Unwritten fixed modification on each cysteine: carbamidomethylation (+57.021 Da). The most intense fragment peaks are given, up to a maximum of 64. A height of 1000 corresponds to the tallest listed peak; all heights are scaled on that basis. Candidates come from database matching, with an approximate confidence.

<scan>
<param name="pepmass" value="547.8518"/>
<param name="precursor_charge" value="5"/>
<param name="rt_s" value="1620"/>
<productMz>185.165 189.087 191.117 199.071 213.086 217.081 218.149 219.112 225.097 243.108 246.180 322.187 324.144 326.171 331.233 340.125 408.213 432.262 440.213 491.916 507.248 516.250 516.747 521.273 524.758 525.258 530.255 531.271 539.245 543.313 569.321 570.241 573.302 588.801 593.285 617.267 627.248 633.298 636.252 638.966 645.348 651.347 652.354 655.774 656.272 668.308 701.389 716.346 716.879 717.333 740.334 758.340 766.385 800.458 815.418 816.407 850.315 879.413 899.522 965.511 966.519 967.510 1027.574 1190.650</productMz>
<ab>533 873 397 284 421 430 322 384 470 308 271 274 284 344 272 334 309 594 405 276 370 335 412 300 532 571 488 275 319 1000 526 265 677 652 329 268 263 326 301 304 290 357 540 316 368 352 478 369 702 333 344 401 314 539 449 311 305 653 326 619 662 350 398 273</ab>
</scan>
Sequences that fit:
* SN(deam)HTGFLHM(ox)DCEIKGRPCCIGTK - 55%
* other - 45%
Precursor neutral mass: 2734.223 Da
Peak assignments:
340.125 b3
516.250 y9-17^2+
516.747 y9-17^2+ isotope
524.758 y9^2+
525.258 y9^2+ isotope
570.241 b10-18^2+
588.801 y10^2+
627.248 b6-18
645.348 y11^2+
740.334 b7-18
758.340 b7

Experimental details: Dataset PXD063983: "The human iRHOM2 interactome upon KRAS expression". Organism(s): Homo sapiens. Sample conditions: material: cells (anti-HA immunoprecipitate); genotype: HA-iRhom2 wild type; treatment: KRAS G12V expression; medium: DMEM high glucose with 10% FBS; extract: anti-HA pull-down, on-bead tryptic digest. Cleaved with trypsin. Tandem mass spectra were obtained on Q Exactive by means of HCD fragmentation.